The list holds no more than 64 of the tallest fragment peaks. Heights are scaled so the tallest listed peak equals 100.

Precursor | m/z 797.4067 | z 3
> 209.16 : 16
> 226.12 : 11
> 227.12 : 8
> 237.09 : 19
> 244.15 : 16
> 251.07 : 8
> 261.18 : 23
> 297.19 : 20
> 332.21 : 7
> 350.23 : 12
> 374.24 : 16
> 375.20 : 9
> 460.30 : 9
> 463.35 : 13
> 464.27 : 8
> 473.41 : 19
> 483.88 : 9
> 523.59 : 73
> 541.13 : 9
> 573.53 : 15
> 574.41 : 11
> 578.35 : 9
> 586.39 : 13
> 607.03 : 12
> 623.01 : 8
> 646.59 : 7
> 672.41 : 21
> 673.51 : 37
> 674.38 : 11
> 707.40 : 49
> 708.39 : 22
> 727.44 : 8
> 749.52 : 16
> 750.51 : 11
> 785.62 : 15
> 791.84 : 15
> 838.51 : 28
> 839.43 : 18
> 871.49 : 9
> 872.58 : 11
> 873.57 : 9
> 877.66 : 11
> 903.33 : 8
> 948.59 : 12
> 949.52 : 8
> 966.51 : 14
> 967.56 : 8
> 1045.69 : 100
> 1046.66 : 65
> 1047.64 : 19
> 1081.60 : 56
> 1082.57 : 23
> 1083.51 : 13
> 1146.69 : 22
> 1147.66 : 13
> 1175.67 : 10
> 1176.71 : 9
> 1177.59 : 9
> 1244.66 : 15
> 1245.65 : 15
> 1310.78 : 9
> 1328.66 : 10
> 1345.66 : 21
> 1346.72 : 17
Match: HVIIDEMQDYTPAQYIVINK
Assignment confidence: firm, 99%
Next best: none
Calculated mass: 2389.1988 Da | Precursor mass error: -0.2 ppm | Matched intensity: 72% | Protein match: UvrD-like helicase ATP-binding domain-containing protein (Ccel_1050, B8I9F0) | Taxon: Ruminiclostridium cellulolyticum | Order not fixed by the main ion series: H1-V2, N19-K20
Fragment ions: 209.16 a2 | 237.09 b2 | 244.15 y2-NH3 | 261.18 y2 | 332.21 b3-H2O | 350.23 b3 | 374.24 y3 | 463.35 b4 | 473.41 y4 | 483.88 b8 2+ | 523.59 y9 2+ | 578.35 b5 | 586.39 y5 | 623.01 b10 2+ | 646.59 y11-H2O 2+ | 673.51 b11 2+ | 707.40 b6 | 708.39 b6 iso1 | 749.52 y6 | 838.51 b7 | 839.43 b7 iso1 | 877.66 y7 | 948.59 y8 | 966.51 b8 | 967.56 b8 iso1 | 1045.69 y9 | 1046.66 y9 iso1 | 1081.60 b9 | 1082.57 b9 iso1 | 1146.69 y10 | 1147.66 y10 iso1 | 1244.66 b10 | 1245.65 b10 iso1 | 1345.66 b11 | 1346.72 b11 iso1

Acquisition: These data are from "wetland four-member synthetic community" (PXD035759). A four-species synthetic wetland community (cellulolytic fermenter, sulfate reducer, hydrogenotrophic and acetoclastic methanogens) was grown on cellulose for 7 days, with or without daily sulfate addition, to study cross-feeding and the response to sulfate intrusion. Sample conditions: organism: Ruminiclostridium cellulolyticum + Desulfovibrio vulgaris + Methanospirillum hungatei + Methanosaeta concilii; strain: H10 + Hildenborough + JF-1 + GP6; material: cells (quad-culture cell pellet); medium: modified VM medium with 10 g/L cellulose. Enzymatic digestion was performed using trypsin. Which instrument and fragmentation? LTQ Orbitrap Elite and HCD. MS2 resolution: low (0.5 m/z tolerance).